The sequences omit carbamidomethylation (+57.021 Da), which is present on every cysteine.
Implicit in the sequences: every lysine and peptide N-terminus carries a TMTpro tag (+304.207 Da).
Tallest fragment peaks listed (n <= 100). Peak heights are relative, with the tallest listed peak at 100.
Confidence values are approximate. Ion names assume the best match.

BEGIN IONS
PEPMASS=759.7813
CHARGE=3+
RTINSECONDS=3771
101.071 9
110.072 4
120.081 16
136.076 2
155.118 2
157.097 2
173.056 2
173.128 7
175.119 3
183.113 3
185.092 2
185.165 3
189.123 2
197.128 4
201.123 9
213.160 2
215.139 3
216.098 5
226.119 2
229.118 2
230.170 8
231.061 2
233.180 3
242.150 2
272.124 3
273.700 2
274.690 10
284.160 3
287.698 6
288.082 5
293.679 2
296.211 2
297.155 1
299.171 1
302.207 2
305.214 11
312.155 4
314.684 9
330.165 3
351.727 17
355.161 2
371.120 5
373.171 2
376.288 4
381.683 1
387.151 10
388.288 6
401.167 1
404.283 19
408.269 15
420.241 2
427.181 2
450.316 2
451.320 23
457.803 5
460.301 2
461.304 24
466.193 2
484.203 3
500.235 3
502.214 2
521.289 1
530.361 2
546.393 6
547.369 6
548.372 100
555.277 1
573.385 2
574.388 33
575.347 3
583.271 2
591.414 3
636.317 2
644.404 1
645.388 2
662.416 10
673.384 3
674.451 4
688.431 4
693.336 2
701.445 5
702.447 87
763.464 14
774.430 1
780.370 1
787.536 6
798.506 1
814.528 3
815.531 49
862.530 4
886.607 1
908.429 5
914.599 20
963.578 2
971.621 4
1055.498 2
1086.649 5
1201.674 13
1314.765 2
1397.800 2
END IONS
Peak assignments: [(451.320, "y(1)+"), (548.372, "y(2)+"), (274.690, "y(2)++"), (662.416, "y(3)+"), (763.464, "y(4)+"), (862.530, "y(5)+"), (963.578, "y(6)+"), (404.283, "b(1)+"), (461.304, "b(2)+"), (574.388, "b(3)+"), (702.447, "b(4)+"), (815.531, "b(5)+"), (914.599, "b(6)+"), (971.621, "b(7)+"), (1086.649, "b(8)+"), (1201.674, "b(9)+"), (1314.765, "b(10)+"), (530.361, "y(2)-H2O+"), (644.404, "y(3)-H2O+"), (645.388, "y(3)-NH3+"), (798.506, "b(5)-NH3+"), (1397.800, "b(11)-H2O+"), (376.288, "a(1)+"), (546.393, "a(3)+"), (674.451, "a(4)+"), (787.536, "a(5)+"), (886.607, "a(6)+"), (157.097, "internal VG"), (173.056, "internal GD"), (173.128, "internal TV-CO"), (183.113, "internal TV-H2O"), (185.165, "internal IV-CO"), (197.128, "internal LT-H2O"), (201.123, "internal TV"), (213.160, "internal IV"), (215.139, "internal LT"), (216.098, "internal TN"), (229.118, "internal DL"), (231.061, "internal DD"), (242.150, "internal IQ"), (272.124, "internal VGD"), (288.082, "internal GDD"), (299.171, "internal GIQ"), (312.155, "internal DLT-H2O"), (330.165, "internal DLT"), (387.151, "internal VGDD"), (401.167, "internal GDDL"), (101.071, "imm Q"), (305.214, "cleaved tag")]
Ranking:
#1 VGIQIVGDDLTVTNPK - firm
Modified residues: only the fixed ones; Formula: C89[13C]14H175N21[15N]4O31; Theoretical neutral mass: 2276.3237 Da; Backbone bonds with an ion: 15 of 15; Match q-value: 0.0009; Taxon: Homo sapiens; Precursor neutral mass: 2276.322 Da; Termini: one end was not made by the enzyme

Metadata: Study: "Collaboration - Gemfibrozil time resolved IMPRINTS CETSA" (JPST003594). Sample organism: Homo sapiens. Time-resolved IMPRINTS-CETSA (thermal shift proteomics) study of PC3 prostate cancer cells treated with 1 mM gemfibrozil, to find proteins whose thermal stability changes over time after treatment. DMSO control and four treatment times (30 min, 2 h, 6 h, 12 h) in three biological replicates were TMT16-multiplexed per heating temperature and fractionated before LC-MS. Experimental condition: strain: PC3; fraction: 12. Enzyme: trypsin. Measured on Q Exactive (HCD).